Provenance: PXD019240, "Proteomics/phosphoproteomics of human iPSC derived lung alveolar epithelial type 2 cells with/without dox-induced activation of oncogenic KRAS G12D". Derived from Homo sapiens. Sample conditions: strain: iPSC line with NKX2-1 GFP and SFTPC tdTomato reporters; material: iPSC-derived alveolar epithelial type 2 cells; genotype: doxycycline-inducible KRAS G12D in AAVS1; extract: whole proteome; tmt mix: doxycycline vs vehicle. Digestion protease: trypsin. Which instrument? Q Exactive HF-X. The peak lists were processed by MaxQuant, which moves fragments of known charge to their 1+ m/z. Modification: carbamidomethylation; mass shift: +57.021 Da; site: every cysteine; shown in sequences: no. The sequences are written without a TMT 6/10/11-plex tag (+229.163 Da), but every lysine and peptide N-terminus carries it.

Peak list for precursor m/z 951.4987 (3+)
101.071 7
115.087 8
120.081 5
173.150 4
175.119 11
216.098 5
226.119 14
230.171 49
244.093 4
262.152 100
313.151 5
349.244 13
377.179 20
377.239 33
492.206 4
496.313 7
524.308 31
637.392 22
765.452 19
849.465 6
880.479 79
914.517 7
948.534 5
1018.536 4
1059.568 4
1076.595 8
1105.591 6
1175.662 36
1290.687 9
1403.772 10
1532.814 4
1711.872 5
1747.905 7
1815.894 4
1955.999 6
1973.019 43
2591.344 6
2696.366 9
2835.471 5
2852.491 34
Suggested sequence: FFLQDPQSQELDVQVKDDSR, probability 99%
Chemical formula: C120[13C]8H200N30[15N]2O41 | Intensity explained: 93% | Cleavages seen: 17 of 19 | Neutral mass: 2851.474 Da | Order not fixed by the main ion series: P6-Q7, S8-Q9
Identified fragments: {"262.152": "y2", "880.479": "b5", "230.171": "tag ion", "1973.019": "y15", "1175.662": "y8", "2852.491": "parent", "377.239": "b1", "524.308": "b2", "637.392": "b3", "377.179": "y3", "765.452": "b4", "226.119": "int PQ", "349.244": "a1", "175.119": "y1", "1403.772": "y10", "1290.687": "y9", "1076.595": "y7", "1747.905": "y13", "101.071": "immonium Q", "496.313": "a2", "1955.999": "y15-NH3", "2591.344": "b18", "849.465": "y5", "1105.591": "b7", "948.534": "y6", "313.151": "int PQS", "120.081": "immonium F", "216.098": "int QS", "492.206": "y4", "244.093": "int QD", "1059.568": "y7-NH3", "1532.814": "y11"}